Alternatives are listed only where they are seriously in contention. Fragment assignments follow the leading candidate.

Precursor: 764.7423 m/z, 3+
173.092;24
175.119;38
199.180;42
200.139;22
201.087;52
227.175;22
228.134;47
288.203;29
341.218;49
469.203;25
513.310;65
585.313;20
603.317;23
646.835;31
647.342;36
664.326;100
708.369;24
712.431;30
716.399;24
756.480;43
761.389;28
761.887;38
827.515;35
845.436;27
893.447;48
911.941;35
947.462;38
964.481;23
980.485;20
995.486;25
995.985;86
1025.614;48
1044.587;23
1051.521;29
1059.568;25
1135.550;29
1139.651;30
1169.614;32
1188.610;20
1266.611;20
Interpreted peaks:
* 199.180 = a2
* 200.139 = y2-H2O
* 227.175 = b2
* 341.218 = b3
* 708.369 = y7
* 893.447 = y9
* 947.462 = y10-NH3
* 964.481 = y10
* 1135.550 = y12
* 1139.651 = b11-H2O
Candidates:
1) IINITSVVGLM[Oxidation]GNAGQANYAAAK: strong
PTMs: oxidation on M11
Calculated monoisotopic mass: 2291.1944 Da
Mass error: +4.7 ppm
Share of listed intensity explained: 23%
Bonds covered: 6 of 22
Residues the ladder does not order: I4-M11, G12-N13, G15-Q16, A17-K23
Apparently also in the isolation window: EAPVHLFDAATGGPTANQLILR (3+, m/z 764.41): y1 175.119, b2 201.087, y2 288.203, y7 827.515, b9 980.485, y9 1025.614, b10 1051.521, b13 1266.611

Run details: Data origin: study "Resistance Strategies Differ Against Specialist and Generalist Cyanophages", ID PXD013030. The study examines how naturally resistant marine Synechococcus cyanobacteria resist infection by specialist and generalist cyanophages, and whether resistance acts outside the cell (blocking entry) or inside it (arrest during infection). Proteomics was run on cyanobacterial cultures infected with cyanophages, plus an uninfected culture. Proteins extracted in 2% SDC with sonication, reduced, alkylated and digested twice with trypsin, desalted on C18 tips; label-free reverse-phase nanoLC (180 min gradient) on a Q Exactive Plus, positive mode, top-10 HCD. Sample conditions: organism: Synechococcus; treatment: cyanophage infection. Protein cleavage by trypsin. The data were collected using HCD fragmentation.